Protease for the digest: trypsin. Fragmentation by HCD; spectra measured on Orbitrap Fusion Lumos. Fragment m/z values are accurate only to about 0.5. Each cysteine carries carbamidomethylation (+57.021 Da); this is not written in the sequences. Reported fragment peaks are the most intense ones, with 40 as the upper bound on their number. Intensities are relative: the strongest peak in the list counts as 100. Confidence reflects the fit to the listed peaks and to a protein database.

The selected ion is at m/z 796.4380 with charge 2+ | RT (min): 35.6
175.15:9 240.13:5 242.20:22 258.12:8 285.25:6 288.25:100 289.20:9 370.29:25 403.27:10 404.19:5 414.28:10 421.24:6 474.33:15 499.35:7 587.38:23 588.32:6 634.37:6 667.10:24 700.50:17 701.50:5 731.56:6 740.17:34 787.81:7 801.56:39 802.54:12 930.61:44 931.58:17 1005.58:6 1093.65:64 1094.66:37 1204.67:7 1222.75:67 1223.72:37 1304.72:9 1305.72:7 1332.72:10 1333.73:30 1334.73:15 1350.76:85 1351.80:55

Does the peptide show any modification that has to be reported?
No, there is none to report.

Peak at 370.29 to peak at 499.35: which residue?
Gap 129.06: glutamate (E), residue mass 129.04.

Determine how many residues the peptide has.
13 amino acid residues.

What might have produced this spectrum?
LKQEYETLLADIR, probability 0.99

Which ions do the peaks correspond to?
y(2) = 288.25, y(11) = 1350.76, y(10) = 1222.75, y(9) = 1093.65, y(11) isotope = 1351.80, y(8) = 930.61, y(7) = 801.56, y(10) isotope = 1223.72, y(9) isotope = 1094.66, y(12)++ = 740.17, y(11)-NH3 = 1333.73, b(3) = 370.29, y(11)-H2O++ = 667.10, y(5) = 587.38, b(2) = 242.20, y(8) isotope = 931.58, y(6) = 700.50, y(11)-NH3 isotope = 1334.73, y(4) = 474.33, y(7) isotope = 802.54, y(3) = 403.27, y(11)-H2O = 1332.72, y(1) = 175.15, b(11) = 1304.72, y(10)-H2O = 1204.67, b(11) isotope = 1305.72, b(4) = 499.35, a(5) = 634.37, b(8) = 1005.58, y(5) isotope = 588.32, y(6) isotope = 701.50

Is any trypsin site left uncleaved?
1, located after K2.

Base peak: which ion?
Peak m/z 288.25 -> y(2): the last 2 residues (IR), charge 1+.

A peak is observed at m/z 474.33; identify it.
Identity of m/z 474.33: y(4) - the last 4 residues (ADIR), charge 1+.